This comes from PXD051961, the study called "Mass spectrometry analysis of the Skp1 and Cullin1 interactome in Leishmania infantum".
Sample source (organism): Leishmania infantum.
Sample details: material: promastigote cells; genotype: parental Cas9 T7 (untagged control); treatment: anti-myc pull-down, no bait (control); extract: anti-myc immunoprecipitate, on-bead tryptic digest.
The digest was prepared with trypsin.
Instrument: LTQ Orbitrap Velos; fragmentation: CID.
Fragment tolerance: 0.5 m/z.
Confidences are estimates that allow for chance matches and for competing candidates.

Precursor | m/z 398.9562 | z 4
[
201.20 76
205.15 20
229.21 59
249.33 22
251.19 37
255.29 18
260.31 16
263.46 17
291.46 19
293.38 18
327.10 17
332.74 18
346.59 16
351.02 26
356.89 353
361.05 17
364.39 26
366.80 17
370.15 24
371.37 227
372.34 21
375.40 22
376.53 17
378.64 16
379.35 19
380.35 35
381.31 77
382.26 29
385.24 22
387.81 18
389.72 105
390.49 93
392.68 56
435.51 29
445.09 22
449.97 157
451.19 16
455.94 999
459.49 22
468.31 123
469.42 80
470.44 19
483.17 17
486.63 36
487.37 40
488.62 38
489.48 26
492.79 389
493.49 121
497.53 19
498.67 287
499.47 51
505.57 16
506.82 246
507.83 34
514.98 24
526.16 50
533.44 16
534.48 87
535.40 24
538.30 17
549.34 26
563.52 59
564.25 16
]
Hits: {"VEC[+57.0215]HPGAFNIAHLK": "confident, 98%"}
PTMs: carbamidomethylation on C3
Calculated monoisotopic mass: 1591.7929 Da
Precursor error: +1.7 ppm
Intensity explained: 50%
Bond coverage: 5 of 13
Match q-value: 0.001
Observed mass: 1591.796 Da
Order not shown by the fragments: V1-E2, C3-H4, P5-F8, A11-K14
Assigned peaks: 229.21 is b2 | 356.89 is y10^3 | 449.97 is b8^2 | 455.94 is y12^3 | 468.31 is y4 | 498.67 is y13^3 or b9-NH3^2 | 506.82 is b9^2 | 526.16 is b4 | 534.48 is y10^2